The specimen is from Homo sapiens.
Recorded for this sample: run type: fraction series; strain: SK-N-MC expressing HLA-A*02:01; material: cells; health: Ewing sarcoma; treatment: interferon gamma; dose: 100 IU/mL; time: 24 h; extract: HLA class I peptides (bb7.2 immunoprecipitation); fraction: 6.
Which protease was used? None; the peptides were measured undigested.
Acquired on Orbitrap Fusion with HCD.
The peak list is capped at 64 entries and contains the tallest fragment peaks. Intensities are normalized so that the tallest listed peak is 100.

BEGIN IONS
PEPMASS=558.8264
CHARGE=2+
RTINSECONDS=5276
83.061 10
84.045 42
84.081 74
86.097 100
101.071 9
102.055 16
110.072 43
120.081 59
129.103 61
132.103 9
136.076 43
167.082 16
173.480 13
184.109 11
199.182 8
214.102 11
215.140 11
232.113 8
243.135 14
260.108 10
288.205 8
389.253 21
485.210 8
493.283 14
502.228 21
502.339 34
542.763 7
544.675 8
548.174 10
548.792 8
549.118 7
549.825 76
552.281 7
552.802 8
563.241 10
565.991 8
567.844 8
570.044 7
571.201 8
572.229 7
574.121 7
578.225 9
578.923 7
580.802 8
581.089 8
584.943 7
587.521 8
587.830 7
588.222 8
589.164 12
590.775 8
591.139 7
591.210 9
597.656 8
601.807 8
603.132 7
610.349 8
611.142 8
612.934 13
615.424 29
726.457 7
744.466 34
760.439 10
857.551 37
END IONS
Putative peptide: QMLELITRL
Confidence: 99%
Competing matches: none
PTMs: none | Error: +0.9 ppm | Explained intensity: 41% | Backbone bonds with an ion: 7 of 8 | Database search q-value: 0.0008 | Protein: Endoribonuclease Dicer (DICER1, Q9UPY3) | Position in protein: 841-849 | Protein's organism: Homo sapiens | Order not fixed by the main ion series: Q1-M2
Peak identities:
imm E-H2O 84.045
imm L/I 86.097
a1+ 101.071
imm E 102.055
y1+ 132.103
a2+ 232.113
b2+ 260.108
y2+ 288.205
y3+ 389.253
b4-NH3+ 485.210
b8++ 493.283
y4+ 502.339
precursor-H2O++ 549.825
y5+ 615.424
y6-H2O+ 726.457
y6+ 744.466
y7+ 857.551